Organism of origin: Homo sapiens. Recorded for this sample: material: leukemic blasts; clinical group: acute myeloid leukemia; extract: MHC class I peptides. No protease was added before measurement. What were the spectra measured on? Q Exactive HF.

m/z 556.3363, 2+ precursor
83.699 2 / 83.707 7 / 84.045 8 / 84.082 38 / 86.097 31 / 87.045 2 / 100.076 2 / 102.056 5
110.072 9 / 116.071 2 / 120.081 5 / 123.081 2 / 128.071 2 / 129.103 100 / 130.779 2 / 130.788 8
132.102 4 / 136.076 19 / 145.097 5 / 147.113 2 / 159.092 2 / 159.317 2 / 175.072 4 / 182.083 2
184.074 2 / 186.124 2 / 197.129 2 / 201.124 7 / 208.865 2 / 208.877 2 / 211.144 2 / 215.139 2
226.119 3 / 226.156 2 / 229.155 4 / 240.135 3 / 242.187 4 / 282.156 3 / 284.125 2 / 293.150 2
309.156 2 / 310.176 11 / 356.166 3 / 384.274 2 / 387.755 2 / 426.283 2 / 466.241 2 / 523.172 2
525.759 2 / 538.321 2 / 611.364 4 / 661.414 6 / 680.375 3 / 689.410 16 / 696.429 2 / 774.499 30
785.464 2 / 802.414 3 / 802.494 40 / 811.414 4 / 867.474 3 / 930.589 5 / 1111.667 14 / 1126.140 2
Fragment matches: y(1) +Y at 182.08; y(2) +K at 310.18; b(3) +RVK at 384.27; b(6) +SFA at 689.41; b(7) +L at 802.49; b(8) +K at 930.59; y(2)-NH3 at 293.15; b(7)-NH3 at 785.46; a(6) at 661.41; a(7) at 774.50; precursor at 1111.67; immonium K-NH3 at 84.08; immonium L/I at 86.10; immonium F at 120.08; immonium Y at 136.08
What it could be:
* RVKSFALKY [fairly confident, 90%]
Molecular formula: C53H86N14O12 | Explained intensity: 48% | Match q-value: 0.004 | Taxon: Homo sapiens | Observed mass: 1110.658 Da | Residues the ladder does not order: R1-K3, S4-A6